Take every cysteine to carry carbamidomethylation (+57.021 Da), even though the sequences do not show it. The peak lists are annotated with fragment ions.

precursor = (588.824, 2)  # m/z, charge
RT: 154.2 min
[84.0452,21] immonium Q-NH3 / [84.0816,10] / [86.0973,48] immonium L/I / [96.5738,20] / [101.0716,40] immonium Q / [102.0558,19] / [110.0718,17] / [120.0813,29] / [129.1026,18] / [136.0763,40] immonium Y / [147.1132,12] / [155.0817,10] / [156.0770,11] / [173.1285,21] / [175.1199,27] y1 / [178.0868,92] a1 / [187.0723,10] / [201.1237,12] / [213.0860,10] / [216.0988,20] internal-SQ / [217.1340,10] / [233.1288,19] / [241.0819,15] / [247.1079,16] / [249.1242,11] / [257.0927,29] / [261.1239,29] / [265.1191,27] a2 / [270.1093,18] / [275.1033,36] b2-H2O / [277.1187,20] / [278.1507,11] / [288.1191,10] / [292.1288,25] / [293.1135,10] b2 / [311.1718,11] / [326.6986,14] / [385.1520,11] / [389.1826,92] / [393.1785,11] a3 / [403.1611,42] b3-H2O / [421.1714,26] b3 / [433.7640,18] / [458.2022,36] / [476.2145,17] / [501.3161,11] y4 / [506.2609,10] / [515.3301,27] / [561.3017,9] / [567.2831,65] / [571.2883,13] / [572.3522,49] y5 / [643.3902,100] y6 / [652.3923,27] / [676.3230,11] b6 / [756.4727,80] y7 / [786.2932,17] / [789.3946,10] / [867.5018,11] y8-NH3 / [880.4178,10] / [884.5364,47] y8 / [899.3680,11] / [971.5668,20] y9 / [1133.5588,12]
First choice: (ac)-YSQIAAQVVR
Estimated confidence: highly likely, 85%
Runners-up: something else - less likely, 15%
Formula: C52H85N15O16 | Monoisotopic mass: 1175.6299 Da | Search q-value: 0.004 | Protein: Putative ATP synthase subunit epsilon, mitochondrial (R05D3.6, P34539) | Organism: Caenorhabditis elegans | Precursor neutral mass: 1175.633 Da | Residues the ladder does not order: Q7-V9

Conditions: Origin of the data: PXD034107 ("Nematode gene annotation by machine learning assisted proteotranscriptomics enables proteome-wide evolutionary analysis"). The sample was taken from Caenorhabditis elegans. Sample details: fraction: gel slice 7. enzyme=trypsin. Precursors were fragmented using HCD; instrument: Q Exactive.